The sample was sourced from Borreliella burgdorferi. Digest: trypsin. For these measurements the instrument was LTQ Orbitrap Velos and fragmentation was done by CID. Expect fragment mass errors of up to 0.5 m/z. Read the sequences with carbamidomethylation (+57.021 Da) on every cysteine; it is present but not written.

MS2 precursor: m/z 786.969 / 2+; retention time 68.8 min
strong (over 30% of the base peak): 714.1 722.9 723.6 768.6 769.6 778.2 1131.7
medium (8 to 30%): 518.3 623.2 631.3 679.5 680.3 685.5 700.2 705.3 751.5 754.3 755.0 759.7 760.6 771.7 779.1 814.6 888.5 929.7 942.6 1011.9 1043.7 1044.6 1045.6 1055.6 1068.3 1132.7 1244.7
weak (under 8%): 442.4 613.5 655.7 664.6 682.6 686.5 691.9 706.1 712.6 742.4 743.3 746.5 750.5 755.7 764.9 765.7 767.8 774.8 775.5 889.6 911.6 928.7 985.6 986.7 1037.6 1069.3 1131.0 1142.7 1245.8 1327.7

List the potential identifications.
KSLLSGVEKLSNAVK, probability 0.99

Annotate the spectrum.
b4 at 442.4 | y5 at 518.3 | y6-H2O at 613.5 | y12++ at 623.2 | y6 at 631.3 | y13++ at 679.5 | b7 at 685.5 | b7 iso1 at 686.5 | b14++ or y14-H2O++ at 714.1 | y14++ at 722.9 | y7 at 759.7 | precursor-H2O++ at 778.2 | b8 at 814.6 | y8 at 888.5 | y8 iso1 at 889.6 | b9 at 942.6 | b10-H2O at 1037.6 | y10 at 1044.6 | y10 iso1 at 1045.6 | b10 at 1055.6 | y11 at 1131.7 | y11 iso1 at 1132.7 | b11 at 1142.7 | y12 at 1244.7 | y12 iso1 at 1245.8 | b13 at 1327.7

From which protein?
Chaperonin GroEL (groEL, P0C923), residues 13 to 27.

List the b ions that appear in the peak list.
b4, b7, b8, b9, b10, b11 and b13.

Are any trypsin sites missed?
n = 2; after K1 and K9.

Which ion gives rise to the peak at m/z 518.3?
The signal at m/z 518.3 corresponds to y5, namely the last 5 residues (SNAVK), charge 1+.